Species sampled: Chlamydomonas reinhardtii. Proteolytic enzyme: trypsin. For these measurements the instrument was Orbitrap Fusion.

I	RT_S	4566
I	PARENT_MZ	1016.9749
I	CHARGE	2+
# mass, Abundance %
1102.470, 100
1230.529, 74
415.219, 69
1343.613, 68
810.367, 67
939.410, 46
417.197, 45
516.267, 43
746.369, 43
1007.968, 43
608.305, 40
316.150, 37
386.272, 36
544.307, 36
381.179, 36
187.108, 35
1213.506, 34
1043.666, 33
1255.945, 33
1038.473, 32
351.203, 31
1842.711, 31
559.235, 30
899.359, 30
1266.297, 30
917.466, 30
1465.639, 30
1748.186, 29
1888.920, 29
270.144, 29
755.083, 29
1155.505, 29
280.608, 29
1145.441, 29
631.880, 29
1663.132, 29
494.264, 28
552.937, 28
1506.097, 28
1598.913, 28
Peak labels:
m/z 381.179: y3
m/z 494.264: y4
m/z 608.305: y5
m/z 810.367: y7
m/z 939.410: y8
m/z 1102.470: y9
m/z 1230.529: y10
m/z 1343.613: y11
m/z 187.108: b2
m/z 415.219: b4
m/z 516.267: b5
m/z 544.307: y5-64
m/z 746.369: y7-64
m/z 1038.473: y9-64
m/z 1213.506: y10-17
m/z 1007.968: p-18(2+)
m/z 316.150: int. SLD
m/z 417.197: int. SLDT
Plausible peptides:
* VSLDTSSIQYESDNLM(ox)SK - 0.99
Formula: C84H137N21O35S
Precursor mass error: +2.3 ppm
Backbone bonds with an ion: 11 of 17
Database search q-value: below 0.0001
Precursor neutral mass: 2031.935 Da
Residues whose order the peaks leave open: V1-S2, L3-D4, S12-D13, M16-K18